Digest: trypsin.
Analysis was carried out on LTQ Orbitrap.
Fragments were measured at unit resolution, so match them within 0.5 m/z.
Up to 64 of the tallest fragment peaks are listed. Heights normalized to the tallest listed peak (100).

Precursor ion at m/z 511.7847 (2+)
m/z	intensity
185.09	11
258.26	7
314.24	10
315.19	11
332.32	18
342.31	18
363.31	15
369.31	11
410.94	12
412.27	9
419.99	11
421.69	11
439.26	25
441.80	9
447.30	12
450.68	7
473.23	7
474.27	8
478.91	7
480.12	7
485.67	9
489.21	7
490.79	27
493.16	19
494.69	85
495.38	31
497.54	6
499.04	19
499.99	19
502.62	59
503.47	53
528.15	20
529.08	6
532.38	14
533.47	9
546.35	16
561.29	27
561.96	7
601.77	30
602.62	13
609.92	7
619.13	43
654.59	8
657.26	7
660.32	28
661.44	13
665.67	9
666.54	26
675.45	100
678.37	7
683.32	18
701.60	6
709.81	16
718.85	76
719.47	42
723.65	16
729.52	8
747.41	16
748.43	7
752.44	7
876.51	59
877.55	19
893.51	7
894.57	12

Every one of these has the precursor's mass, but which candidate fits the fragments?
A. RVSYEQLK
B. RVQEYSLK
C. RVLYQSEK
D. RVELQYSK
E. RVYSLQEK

C, sequence RVLYQSEK.

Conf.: confident, 98%
Fragment matches: {"y3": 363.31, "b3": 369.31, "y4-H2O": 473.23, "y4-NH3": 474.27, "precursor-H2O 2+": 502.62, "b4": 532.38, "b5": 660.32, "b5 isotope": 661.44, "b6": 747.41, "b6 isotope": 748.43, "b7": 876.51, "b7 isotope": 877.55}